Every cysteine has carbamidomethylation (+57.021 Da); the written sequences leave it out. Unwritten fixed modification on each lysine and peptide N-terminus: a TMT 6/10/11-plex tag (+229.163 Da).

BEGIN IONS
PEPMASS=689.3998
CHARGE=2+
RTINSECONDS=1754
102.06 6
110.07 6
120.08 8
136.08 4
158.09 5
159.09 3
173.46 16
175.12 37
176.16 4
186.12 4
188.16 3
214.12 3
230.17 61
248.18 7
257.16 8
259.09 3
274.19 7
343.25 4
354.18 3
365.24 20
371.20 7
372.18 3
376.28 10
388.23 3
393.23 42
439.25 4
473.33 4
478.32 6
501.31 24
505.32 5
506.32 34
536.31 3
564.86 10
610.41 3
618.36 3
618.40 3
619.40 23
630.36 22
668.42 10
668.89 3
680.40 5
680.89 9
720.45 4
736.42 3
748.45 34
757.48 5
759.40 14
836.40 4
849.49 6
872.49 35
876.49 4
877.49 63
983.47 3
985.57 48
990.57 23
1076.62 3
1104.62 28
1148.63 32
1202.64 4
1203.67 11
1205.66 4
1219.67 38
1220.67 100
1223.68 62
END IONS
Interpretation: YIIEELNVR
Certainty: secure, 99%
Modifications: only the fixed ones
Chemical formula: C60[13C]4H105N14[15N]O18
Explained intensity: 61%
Bonds covered: 8 of 8
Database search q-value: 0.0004
Organism: Homo sapiens
Neutral mass: 1376.785 Da
Identified fragments: 877.49 [b5]; 230.17 [tag ion]; 985.57 [y8]; 393.23 [b1]; 175.12 [y1]; 872.49 [y7]; 506.32 [b2]; 748.45 [b4]; 1104.62 [b7]; 501.31 [y4]; 619.40 [b3]; 990.57 [b6]; 630.36 [y5]; 365.24 [a1]; 759.40 [y6]; 680.89 [precursor-NH3²⁺]; 257.16 [y2-NH3]; 371.20 [y3-NH3]; 274.19 [y2]; 849.49 [a5]; 478.32 [a2]; 102.06 [imm(E)]; 680.40 [precursor-H2O²⁺]; 158.09 [y1-NH3]; 136.08 [imm(Y)]; 720.45 [a4]; 186.12 [internal NV-CO]; 1076.62 [a7]; 214.12 [internal NV]; 259.09 [internal EE]; 372.18 [internal IEE]; 388.23 [y3]

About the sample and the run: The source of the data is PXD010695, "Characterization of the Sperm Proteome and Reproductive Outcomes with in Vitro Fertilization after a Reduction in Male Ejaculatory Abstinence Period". Source organism: Homo sapiens. Sample conditions: material: sperm from semen; clinical group: normal. Proteolysis was carried out with trypsin. The instrument was Orbitrap Fusion, and the fragmentation method was HCD.